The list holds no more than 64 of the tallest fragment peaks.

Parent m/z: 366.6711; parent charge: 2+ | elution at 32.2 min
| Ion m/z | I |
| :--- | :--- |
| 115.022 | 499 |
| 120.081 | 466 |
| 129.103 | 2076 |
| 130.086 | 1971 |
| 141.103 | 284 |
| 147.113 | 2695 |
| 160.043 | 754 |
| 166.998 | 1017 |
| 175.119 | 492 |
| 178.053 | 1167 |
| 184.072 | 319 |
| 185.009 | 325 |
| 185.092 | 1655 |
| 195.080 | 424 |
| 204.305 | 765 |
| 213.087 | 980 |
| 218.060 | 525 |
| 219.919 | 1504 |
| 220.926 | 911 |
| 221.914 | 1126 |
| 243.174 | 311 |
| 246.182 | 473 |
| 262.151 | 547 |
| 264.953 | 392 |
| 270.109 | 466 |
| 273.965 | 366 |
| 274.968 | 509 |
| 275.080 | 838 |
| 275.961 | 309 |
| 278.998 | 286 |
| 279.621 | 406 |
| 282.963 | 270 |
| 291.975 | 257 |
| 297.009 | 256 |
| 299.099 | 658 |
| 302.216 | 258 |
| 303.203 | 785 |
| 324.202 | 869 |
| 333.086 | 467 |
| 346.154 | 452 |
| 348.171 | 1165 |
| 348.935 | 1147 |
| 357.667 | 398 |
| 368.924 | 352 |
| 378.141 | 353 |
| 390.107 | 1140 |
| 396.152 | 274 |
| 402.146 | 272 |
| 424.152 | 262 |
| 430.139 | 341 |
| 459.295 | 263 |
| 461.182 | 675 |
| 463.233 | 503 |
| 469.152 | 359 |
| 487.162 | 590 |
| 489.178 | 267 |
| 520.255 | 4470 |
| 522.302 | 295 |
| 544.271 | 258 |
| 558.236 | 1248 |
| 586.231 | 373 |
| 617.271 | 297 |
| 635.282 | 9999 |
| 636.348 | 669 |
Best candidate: PDGC(cam)GVK
P(correct): 99%
Modifications: carbamidomethylation on C4
Elemental formula: C29H49N9O11S
Calculated monoisotopic mass: 731.3272 Da
Error: +0.6 ppm
Bond coverage: 6 of 6
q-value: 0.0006
Precursor neutral mass: 731.328 Da
Specificity: one end was not made by the enzyme
Order taken from the database: none
Peak annotations:
y1+	147.113
y2+	246.182
y3+	303.203
y4+	463.233
y5+	520.255
y6+	635.282
b2+	213.087
b3+	270.109
b4+	430.139
b5+	487.162
b6+	586.231
y1-H2O+	129.103
y1-NH3+	130.086
y6-H2O+	617.271
b5-H2O+	469.152
a2+	185.092
a4+	402.146
a6+	558.236
prec-H2O++	357.667
internal GC(cam)	218.060
internal GC(cam)G	275.080
internal DGC(cam)	333.086
internal DGC(cam)G	390.107

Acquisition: The specimen is from Homo sapiens. Recorded for this sample: strain: NB4; material: cells; genotype: BirA* ligase only (control); extract: neutravidin pulldown of biotinylated proteins; method: BioID, label-free DDA, Q Exactive HF-X. The protease here was trypsin. Acquired with HCD fragmentation.